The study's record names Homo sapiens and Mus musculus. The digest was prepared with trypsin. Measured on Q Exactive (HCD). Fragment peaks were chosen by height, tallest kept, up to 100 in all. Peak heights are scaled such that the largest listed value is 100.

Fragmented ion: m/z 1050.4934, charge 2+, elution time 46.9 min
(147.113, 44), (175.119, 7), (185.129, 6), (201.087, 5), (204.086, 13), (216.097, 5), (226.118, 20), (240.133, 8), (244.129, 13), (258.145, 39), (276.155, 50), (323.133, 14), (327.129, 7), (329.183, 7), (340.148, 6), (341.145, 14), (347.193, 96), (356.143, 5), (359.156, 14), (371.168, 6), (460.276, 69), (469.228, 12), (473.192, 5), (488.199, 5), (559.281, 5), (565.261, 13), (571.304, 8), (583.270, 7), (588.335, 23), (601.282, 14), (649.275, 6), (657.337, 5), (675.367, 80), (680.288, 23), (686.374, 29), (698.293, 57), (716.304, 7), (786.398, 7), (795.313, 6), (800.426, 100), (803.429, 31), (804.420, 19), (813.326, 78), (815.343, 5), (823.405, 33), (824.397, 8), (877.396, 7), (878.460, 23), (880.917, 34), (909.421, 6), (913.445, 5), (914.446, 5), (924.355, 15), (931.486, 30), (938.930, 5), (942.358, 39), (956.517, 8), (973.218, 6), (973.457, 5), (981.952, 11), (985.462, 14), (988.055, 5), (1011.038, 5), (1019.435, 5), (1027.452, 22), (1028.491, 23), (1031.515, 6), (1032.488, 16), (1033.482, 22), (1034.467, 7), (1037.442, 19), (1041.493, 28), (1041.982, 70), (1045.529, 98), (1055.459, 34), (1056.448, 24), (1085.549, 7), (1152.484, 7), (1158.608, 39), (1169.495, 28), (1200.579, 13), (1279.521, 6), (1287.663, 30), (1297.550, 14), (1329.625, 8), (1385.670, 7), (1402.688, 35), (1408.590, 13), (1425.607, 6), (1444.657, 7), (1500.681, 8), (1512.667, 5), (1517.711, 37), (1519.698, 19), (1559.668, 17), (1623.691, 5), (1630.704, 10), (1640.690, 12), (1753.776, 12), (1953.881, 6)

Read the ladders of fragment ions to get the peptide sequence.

The neutral mass of the precursor (m/z 1050.4934, 2+) is 2098.972 Da.

Take water plus a proton (19.018) as the start and read the y series from the C-terminus:
y1 147.113: +128.095 = K
y2 276.155: +129.042 = E
y3 347.193: +71.038 = A
y4 460.276: +113.083 = L/I
y5 588.335: +128.059 = Q
y6 675.367: +87.032 = S
y7 803.429: +128.062 = Q
y8 931.486: +128.057 = Q
y9 1045.529: +114.043 = N
y10 1158.608: +113.079 = L/I
y11 1287.663: +129.055 = E
y12 1402.688: +115.025 = D
y13 1517.711: +115.023 = D
Intact peptide (MH+) less the final y ion: 582.27 = a stretch that the mass alone does not identify

Here is the b series, read from the N-terminus and starting from a proton (1.007):
b(n) 340.148: +339.141 = a stretch that the mass alone does not identify
b(n) 583.270: +243.122 = a gap, perhaps D + K, or R + S
b(n) 698.293: +115.023 = D
b(n) 813.326: +115.033 = D
b(n) 942.358: +129.032 = E
b(n) 1055.459: +113.101 = L/I
b(n) 1169.495: +114.036 = N
b(n) 1297.550: +128.055 = Q
b(n) 1425.607: +128.057 = Q
b(n) 1640.690: +215.083 = a gap, perhaps N + T, or Q + S
b(n) 1753.776: +113.086 = L/I
How far from the last b ion to MH+ minus water? 328.19 = a stretch that the mass alone does not identify

Partial sequence: [gap 339.141][gap 243.122]DDELNQQSQLAEK. Read L as L or I.

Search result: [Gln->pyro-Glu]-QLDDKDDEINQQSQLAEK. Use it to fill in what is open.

Gap 339.141 -> [Gln->pyro-Glu]-QLD (339.143)
Gap 243.122 -> DK (243.122)
Whole peptide: calculated 2098.965 Da, measured 2098.972.

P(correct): 99%
Labelled peaks: 147.113 = y1 | 276.155 = y2 | 347.193 = y3 | 460.276 = y4 | 588.335 = y5 | 675.367 = y6 | 803.429 = y7 | 931.486 = y8 | 1045.529 = y9 | 1158.608 = y10 | 1287.663 = y11 | 1402.688 = y12 | 1517.711 = y13 | 823.405 = y14^2 | 880.917 = y15^2 | 340.148 = b3 | 583.270 = b5 | 698.293 = b6 | 813.326 = b7 | 942.358 = b8 | 1055.459 = b9 | 1169.495 = b10 | 1297.550 = b11 | 649.275 = b11^2 | 1425.607 = b12 | 1512.667 = b13 | 1640.690 = b14 | 1753.776 = b15 | 877.396 = b15^2 | 1953.881 = b17 | 258.145 = y2-18 | 329.183 = y3-18 | 571.304 = y5-17 | 786.398 = y7-17 | 914.446 = y8-17 | 1028.491 = y9-17 | 1385.670 = y12-17 | 1500.681 = y13-17 | 565.261 = b5-18 | 680.288 = b6-18 | 795.313 = b7-18 | 924.355 = b8-18 | 1037.442 = b9-18 | 1152.484 = b10-17 | 1408.590 = b12-17 | 1623.691 = b14-17 | 1027.452 = a9 | 1041.493 = precursor-18^2 | 1041.982 = precursor-17^2 | 185.129 = internal-LA | 201.087 = internal-AE | 216.097 = internal-QS | 244.129 = internal-DK | 359.156 = internal-DDK | 371.168 = internal-NQQ | 488.199 = internal-KDDE